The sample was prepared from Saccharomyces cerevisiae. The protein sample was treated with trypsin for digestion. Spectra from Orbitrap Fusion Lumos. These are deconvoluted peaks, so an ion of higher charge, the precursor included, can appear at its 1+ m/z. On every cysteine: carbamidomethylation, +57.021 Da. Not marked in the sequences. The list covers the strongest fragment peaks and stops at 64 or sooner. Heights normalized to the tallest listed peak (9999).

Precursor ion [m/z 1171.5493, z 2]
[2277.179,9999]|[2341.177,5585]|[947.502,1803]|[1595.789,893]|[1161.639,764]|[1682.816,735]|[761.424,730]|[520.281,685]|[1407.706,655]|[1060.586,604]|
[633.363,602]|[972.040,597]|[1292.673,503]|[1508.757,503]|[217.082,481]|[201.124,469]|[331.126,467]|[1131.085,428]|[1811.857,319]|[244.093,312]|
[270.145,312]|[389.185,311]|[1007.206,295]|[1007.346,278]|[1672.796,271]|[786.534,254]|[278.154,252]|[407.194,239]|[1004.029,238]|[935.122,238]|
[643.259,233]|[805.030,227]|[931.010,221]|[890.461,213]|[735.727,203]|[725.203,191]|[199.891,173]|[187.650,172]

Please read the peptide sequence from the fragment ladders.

For precursor m/z 1171.5493 and charge 2+: neutral mass 2341.084 Da.

For the y series, read from the C-terminus and start from water plus a proton (19.018):
y2 278.154: +259.136 = maybe K + M; order not shown
y3 407.194: +129.040 = E
y4 520.281: +113.087 = L/I
y5 633.363: +113.082 = L/I
y6 761.424: +128.061 = Q
y7 947.502: +186.078 = W
y8 1060.586: +113.084 = L/I
y9 1161.639: +101.053 = T
y10 1292.673: +131.034 = M
y11 1407.706: +115.033 = D
y12 1508.757: +101.051 = T
y13 1595.789: +87.032 = S
y14 1682.816: +87.027 = S
y15 1811.857: +129.041 = E
Subtract the last y ion from the whole peptide (MH+): 530.23 = unidentified residues

These singly charged ions give only part of the sequence: <gap 530.23>ESSTDMTLWQLLE<gap 259.136>. L is written for L/I.

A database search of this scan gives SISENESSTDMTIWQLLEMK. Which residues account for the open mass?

530.23: SISEN, 530.234 by calculation
259.136: MK, 259.135 by calculation
The whole peptide comes to 2341.082 Da, against 2341.084 measured.

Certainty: firm
Explained peaks:
- y2, 278.154
- y3, 407.194
- y4, 520.281
- y5, 633.363
- y6, 761.424
- y7, 947.502
- y8, 1060.586
- y9, 1161.639
- y10, 1292.673
- y11, 1407.706
- y12, 1508.757
- y13, 1595.789
- y14, 1682.816
- y15, 1811.857
- b2, 201.124
- y3-H2O, 389.185
- b3-H2O, 270.145
- b6-NH3, 643.259
- internal SEN, 331.126